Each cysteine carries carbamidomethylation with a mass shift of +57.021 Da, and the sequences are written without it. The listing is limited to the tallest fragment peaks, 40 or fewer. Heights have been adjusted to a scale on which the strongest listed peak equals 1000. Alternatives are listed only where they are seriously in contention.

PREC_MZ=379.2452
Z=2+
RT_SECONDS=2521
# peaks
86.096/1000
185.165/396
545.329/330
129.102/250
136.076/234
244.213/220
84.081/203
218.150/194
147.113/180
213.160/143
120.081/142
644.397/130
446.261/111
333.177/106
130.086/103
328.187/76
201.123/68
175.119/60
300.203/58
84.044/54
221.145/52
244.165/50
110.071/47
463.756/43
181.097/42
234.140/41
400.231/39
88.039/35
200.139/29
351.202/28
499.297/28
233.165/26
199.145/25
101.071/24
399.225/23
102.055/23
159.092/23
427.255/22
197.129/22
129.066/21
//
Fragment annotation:
y1	147.113
y2	218.150
y3	333.177
y4	446.261
y5	545.329
y6	644.397
b2	213.160
y1-18	129.102
y1-17	130.086
y2-18	200.139
y2-17	201.123
a2	185.165
internal-VV	199.145
internal-VLD	328.187
internal-VLDA	399.225
internal-VVLD	427.255
imm K-17	84.081
imm L/I	86.096
imm D	88.039
Ranked matches:
  IVVLDAK 0.99
PTMs: none
Elemental formula: C35H64N8O10
Calculated mass: 756.4745 Da
Protein: D-glycerate dehydrogenase, putative (EHI_134030, A0A8U0WPL6)
Taxon: Entamoeba histolytica
Neutral mass: 756.476 Da
Residues whose order the peaks leave open: none

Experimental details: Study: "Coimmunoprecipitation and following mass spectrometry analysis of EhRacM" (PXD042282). Taxon: Entamoeba histolytica HM-1:IMSS. enzyme=trypsin. Which instrument? Orbitrap Fusion Lumos.